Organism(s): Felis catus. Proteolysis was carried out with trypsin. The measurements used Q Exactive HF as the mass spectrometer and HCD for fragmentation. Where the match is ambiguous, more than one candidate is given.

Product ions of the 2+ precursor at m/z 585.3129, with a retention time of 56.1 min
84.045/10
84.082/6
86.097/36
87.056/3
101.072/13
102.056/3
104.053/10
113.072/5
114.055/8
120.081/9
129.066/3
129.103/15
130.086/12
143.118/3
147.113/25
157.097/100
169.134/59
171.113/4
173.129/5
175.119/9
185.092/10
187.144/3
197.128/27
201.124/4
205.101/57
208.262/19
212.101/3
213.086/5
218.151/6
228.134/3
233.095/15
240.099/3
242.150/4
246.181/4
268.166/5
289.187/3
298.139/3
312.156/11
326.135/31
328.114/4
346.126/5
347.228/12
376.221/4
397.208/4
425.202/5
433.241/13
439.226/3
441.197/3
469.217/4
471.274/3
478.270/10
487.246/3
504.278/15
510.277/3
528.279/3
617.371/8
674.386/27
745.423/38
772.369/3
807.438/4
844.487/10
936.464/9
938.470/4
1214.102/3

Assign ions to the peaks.
* 84.082 = imm K-17
* 86.097 = imm L/I
* 114.055 = b1
* 129.103 = y1-18
* 130.086 = y1-17
* 147.113 = y1
* 201.124 = y2-17
* 218.151 = y2
* 228.134 = int VAG
* 242.150 = int AGI
* 268.166 = int PVA
* 289.187 = y3
* 298.139 = a3
* 312.156 = int DPV
* 326.135 = b3
* 376.221 = y4
* 397.208 = a4
* 425.202 = b4
* 433.241 = y5
* 471.274 = y11^2
* 487.246 = y6-17
* 504.278 = y6
* 617.371 = y7
* 674.386 = y8
* 745.423 = y9
* 844.487 = y10

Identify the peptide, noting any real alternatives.
(ac)-ADPVAGIAGSAAK
Est. probability: 99%

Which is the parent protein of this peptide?
Growth arrest specific 2 like 1 (GAS2L1, A0ABI8AGE7), residues 2 to 14.